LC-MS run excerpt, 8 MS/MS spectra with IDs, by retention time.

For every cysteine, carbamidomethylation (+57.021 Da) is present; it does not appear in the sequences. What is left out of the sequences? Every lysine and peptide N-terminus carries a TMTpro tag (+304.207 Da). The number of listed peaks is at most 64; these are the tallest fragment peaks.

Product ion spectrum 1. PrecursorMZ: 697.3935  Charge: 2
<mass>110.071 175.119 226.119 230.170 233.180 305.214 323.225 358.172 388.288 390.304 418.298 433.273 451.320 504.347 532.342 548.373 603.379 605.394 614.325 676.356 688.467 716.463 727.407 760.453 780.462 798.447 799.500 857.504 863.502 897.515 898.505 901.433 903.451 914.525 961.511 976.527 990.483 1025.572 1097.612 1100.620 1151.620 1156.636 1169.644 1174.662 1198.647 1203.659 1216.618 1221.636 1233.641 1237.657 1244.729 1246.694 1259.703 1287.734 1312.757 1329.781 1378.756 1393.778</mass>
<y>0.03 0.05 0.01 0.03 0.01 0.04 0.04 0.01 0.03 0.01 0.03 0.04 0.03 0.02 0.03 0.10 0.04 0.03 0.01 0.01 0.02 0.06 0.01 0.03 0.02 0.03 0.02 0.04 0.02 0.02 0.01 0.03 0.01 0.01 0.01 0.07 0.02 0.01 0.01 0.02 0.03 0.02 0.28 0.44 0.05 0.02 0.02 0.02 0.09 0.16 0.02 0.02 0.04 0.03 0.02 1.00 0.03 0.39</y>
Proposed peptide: QVALM(ox)VQER (0.90)
Protein: Alpha-aminoadipic semialdehyde dehydrogenase (Aldh7a1, Q64057) | Residues: 281-289
Annotation: y1 175.119; cleaved tag 305.214; b1 433.273; a2 504.347; b2 532.342; b3 603.379; y5-CH4SO 614.325; a4 688.467; b4 716.463; y6-CH4SO 727.407; y7-CH4SO 798.447; b5-CH4SO 799.500; b5 863.502; y8-CH4SO 897.515; y8 961.511; precursor 1393.778

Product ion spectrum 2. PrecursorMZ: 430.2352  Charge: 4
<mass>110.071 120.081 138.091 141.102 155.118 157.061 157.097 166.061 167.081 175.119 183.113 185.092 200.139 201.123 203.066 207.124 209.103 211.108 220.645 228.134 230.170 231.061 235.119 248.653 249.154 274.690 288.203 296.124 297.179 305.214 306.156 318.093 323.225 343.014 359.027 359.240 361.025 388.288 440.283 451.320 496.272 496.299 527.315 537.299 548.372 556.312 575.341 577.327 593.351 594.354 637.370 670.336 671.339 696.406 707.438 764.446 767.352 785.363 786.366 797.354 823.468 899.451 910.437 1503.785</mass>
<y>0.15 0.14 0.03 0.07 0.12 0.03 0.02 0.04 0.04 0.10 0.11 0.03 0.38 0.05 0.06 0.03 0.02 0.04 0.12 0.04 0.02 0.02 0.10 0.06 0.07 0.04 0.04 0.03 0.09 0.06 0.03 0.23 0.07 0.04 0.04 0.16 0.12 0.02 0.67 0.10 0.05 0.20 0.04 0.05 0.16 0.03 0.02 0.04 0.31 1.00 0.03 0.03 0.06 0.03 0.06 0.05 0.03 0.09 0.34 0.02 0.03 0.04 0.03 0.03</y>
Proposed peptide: NLYSDDIPHALR (0.90)
Annotation: immonium H 110.071; y1 175.119; y4++ 248.653; y2 288.203; y5++ 297.179; cleaved tag 305.214; y3 359.240; y4 496.299; y5 593.351; b9-H2O++ 671.339

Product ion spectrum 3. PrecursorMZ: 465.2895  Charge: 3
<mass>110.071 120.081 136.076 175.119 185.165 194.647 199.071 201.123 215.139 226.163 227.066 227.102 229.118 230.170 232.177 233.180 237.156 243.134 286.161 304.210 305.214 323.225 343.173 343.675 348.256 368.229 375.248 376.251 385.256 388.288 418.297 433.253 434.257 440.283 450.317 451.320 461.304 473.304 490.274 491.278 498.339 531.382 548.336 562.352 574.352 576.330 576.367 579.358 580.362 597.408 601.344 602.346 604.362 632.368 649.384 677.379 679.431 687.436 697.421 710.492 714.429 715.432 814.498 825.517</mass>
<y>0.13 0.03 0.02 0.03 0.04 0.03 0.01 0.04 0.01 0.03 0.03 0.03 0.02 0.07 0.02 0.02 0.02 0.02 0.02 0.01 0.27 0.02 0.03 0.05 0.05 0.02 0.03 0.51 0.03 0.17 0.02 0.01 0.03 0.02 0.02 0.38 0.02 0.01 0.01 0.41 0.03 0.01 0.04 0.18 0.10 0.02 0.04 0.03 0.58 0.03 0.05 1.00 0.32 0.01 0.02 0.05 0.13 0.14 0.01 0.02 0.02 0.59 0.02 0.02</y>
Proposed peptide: APELVEK (0.99)
Protein: GPRIN family member 3 (Gprin3, A0ABK0LZG4) | Residues: 535-541
Annotation: int(VE-CO) 201.123; int(EL-CO) 215.139; y1++ 226.163; int(PE) 227.102; int(VE) 229.118; int(EL) 243.134; cleaved tag 305.214; a1 348.256; b1 376.251; y1 451.320; b2 473.304; y2-H2O 562.352; a3 574.352; y2 580.362; b3 602.346; y3 679.431; a4 687.436; b4-H2O 697.421; b4 715.432; b5 814.498

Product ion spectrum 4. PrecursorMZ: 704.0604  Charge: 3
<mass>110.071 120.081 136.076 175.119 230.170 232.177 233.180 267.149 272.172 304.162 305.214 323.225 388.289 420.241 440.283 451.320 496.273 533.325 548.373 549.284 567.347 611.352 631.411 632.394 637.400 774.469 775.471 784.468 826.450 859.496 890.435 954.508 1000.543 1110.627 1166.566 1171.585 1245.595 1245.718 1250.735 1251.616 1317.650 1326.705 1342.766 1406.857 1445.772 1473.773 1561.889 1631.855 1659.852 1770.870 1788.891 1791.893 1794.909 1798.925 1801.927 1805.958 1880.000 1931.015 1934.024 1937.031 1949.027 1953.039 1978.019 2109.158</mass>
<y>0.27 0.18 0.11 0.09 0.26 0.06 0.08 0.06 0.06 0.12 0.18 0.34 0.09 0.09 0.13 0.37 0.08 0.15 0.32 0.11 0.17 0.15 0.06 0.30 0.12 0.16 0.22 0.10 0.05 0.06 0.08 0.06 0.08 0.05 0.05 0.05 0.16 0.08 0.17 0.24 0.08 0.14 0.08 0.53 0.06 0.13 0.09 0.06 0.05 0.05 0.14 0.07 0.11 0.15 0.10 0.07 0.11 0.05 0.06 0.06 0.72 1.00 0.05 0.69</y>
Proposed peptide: EDKESEFWK (0.90)
Protein: Protein OS-9 (Os9, Q5RKH6) | Residues: 304-312
Annotation: immonium F 120.081; cleaved tag 305.214; y1 451.320; b2 549.284; y2 637.400; y3 784.468; y5 1000.543; b4 1110.627; b6 1326.705; a7 1445.772; b7 1473.773; y7 1561.889; a8 1631.855; b8 1659.852

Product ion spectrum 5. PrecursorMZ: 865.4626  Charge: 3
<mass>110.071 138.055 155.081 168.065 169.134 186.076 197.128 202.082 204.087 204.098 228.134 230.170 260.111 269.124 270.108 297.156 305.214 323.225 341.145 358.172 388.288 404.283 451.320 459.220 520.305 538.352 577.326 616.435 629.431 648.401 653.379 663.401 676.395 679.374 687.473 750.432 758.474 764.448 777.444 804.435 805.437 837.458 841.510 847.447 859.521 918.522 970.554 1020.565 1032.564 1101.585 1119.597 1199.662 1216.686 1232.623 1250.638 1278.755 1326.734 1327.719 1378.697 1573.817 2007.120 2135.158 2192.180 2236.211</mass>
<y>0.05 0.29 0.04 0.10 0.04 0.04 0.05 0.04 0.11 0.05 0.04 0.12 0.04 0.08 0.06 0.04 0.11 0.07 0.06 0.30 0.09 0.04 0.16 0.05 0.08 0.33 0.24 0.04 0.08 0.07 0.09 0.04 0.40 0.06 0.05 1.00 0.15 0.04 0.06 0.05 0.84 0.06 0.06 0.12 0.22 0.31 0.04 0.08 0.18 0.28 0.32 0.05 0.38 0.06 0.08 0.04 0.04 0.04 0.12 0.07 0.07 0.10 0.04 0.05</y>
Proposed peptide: GSAGVELNSMQPVKETPGNA (0.99)
Protein: Solute carrier family 2, facilitated glucose transporter member 3 (Slc2a3, Q07647) | Residues: 474-493
Annotation: int(PG) 155.081; int(PV-CO) 169.134; int(PV) 197.128; int(NS) 202.082; y2 204.098; int(LN) 228.134; int(PGN) 269.124; cleaved tag 305.214; y4-NH3 341.145; y4 358.172; y5 459.220; b3 520.305; b4 577.326; int(PVK) 629.431; a5 648.401; int(KET) 663.401; b5 676.395; int(PVKE) 758.474; a6 777.444; b6 805.437; int(PVKET) 859.521; b7 918.522; y7 1020.565; b8 1032.564; b9-H2O 1101.585; b9 1119.597; y9-NH3 1199.662; y9 1216.686; b10-H2O 1232.623; b10 1250.638; y10-H2O 1326.734; y10-NH3 1327.719; b11 1378.697; b14 2007.120

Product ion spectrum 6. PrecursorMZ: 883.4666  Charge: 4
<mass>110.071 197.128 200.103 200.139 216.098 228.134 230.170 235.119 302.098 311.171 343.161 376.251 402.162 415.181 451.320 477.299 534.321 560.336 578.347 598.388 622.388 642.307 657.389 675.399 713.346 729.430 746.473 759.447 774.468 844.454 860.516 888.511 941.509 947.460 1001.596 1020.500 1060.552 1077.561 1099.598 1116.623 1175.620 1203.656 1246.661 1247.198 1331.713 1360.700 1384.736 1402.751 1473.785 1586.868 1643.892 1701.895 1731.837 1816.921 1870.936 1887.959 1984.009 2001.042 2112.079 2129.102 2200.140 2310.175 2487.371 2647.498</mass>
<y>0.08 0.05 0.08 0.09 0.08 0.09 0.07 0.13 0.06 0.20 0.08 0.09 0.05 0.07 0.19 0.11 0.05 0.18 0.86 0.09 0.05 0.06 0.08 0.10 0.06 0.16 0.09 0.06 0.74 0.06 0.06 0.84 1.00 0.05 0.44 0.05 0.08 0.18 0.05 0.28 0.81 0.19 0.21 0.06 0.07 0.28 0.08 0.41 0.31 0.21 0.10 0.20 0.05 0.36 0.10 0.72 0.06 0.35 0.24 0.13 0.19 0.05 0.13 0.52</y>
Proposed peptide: ATTPVNIDSQAQLADDILNAPHPDMFK (0.99)
Protein: Regulator of G-protein signaling 12 (Rgs12, O08774) | Residues: 778-804
Annotation: immonium H 110.071; int(PV) 197.128; int(QA) 200.103; int(NI-CO) 200.139; int(SQ) 216.098; int(NI) 228.134; int(PH) 235.119; int(ADD) 302.098; int(PVN) 311.171; int(NID) 343.161; b1 376.251; int(DSQA) 402.162; int(LADD) 415.181; y1 451.320; b2 477.299; b3-H2O 560.336; b3 578.347; y2 598.388; b4-H2O 657.389; b4 675.399; y3 729.430; a5 746.473; b5 774.468; y4 844.454; a6 860.516; b6 888.511; y5 941.509; b7 1001.596; y6-H2O 1060.552; b8-NH3 1099.598; b8 1116.623; y7 1175.620; b9 1203.656; y8 1246.661; b10 1331.713; y9 1360.700; b11-H2O 1384.736; b11 1402.751; y10 1473.785; y11 1586.868; b13 1643.892; y12 1701.895; y13 1816.921; y14-NH3 1870.936; y14 1887.959; y15-NH3 1984.009; y15 2001.042; y16-NH3 2112.079; y16 2129.102; y17 2200.140; y18-H2O 2310.175

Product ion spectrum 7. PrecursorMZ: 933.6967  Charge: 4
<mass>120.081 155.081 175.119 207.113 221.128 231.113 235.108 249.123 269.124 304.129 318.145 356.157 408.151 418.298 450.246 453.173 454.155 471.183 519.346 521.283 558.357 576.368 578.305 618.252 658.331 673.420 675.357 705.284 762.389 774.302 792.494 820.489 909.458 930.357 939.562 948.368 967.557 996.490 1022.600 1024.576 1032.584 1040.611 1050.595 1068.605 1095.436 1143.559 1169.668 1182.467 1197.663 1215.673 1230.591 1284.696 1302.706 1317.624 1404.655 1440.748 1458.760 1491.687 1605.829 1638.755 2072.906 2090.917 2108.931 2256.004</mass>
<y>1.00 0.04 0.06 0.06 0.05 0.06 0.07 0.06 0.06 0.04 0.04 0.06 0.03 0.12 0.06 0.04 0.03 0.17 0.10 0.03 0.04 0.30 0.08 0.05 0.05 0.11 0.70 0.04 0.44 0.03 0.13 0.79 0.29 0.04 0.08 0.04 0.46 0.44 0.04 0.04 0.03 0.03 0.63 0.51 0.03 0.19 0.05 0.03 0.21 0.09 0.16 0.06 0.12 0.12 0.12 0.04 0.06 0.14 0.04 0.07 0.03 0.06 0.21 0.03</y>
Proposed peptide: LTGPFFTFSSSFPGNSDFSSSSFSFSPGAGAFR (0.99)
Annotation: immonium F 120.081; int(GP) 155.081; y1 175.119; int(FS-CO) 207.113; int(FT-CO) 221.128; int(FT-H2O) 231.113; int(FS) 235.108; int(FT) 249.123; int(PGN) 269.124; int(PGNS) 356.157; b1 418.298; y4 450.246; int(PGNSD) 471.183; b2 519.346; y5 521.283; b3-H2O 558.357; b3 576.368; y6 578.305; int(PGNSDF) 618.252; y7-NH3 658.331; b4 673.420; y7 675.357; y8 762.389; a5 792.494; b5 820.489; y9 909.458; a6 939.562; b6 967.557; y10 996.490; a7 1040.611; b7-H2O 1050.595; b7 1068.605; y11 1143.559; b8-H2O 1197.663; b8 1215.673; y12 1230.591; b9-H2O 1284.696; b9 1302.706; y13 1317.624; y14 1404.655; b11-H2O 1458.760; y15 1491.687; b12-H2O 1605.829; y16 1638.755; y21-H2O 2090.917; y21 2108.931; y22 2256.004

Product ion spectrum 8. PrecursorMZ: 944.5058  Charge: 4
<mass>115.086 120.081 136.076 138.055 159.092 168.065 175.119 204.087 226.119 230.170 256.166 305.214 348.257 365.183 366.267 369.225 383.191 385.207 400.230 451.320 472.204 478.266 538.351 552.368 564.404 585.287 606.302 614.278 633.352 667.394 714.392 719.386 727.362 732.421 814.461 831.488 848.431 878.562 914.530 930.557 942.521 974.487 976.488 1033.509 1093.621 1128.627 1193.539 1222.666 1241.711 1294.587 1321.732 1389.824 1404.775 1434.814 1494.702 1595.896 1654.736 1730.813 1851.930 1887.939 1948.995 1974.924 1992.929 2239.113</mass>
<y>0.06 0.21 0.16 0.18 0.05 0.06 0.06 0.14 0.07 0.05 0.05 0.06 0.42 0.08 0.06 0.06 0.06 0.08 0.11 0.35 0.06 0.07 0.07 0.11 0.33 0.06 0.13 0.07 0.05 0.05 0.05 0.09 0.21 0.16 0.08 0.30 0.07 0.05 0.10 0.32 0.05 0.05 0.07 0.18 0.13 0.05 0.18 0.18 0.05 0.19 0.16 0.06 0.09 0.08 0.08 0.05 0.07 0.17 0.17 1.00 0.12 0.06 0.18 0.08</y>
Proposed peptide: DNVVVVYEVLEEM(ox)LDNGFPLATESNILK (0.90)
Protein: AP-3 complex subunit mu-2 (Ap3m2, P53678) | Residues: 104-131
Annotation: immonium F 120.081; immonium Y 136.076; cleaved tag 305.214; y1 451.320; y2 564.404; b3 633.352; b4 732.421; b5-NH3 814.461; b5 831.488; y5 878.562; b6 930.557; b7 1093.621; b8 1222.666; b9 1321.732; y10 1389.824; b10 1434.814; b17 2239.113

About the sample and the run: This sample is of Rattus norvegicus origin. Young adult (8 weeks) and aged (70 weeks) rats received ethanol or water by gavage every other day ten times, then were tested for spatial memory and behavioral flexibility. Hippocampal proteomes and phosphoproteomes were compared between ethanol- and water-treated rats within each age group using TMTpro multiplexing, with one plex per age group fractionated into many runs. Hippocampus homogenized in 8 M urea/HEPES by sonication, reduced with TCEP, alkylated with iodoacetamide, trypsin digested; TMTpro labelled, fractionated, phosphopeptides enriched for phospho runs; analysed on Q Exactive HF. Experimental condition: material: hippocampus; time: young adult (8 weeks old at start); tmt mix: ethanol gavage and water gavage rats; fraction: 23. Proteins were digested with trypsin. Source instrument: Q Exactive HF.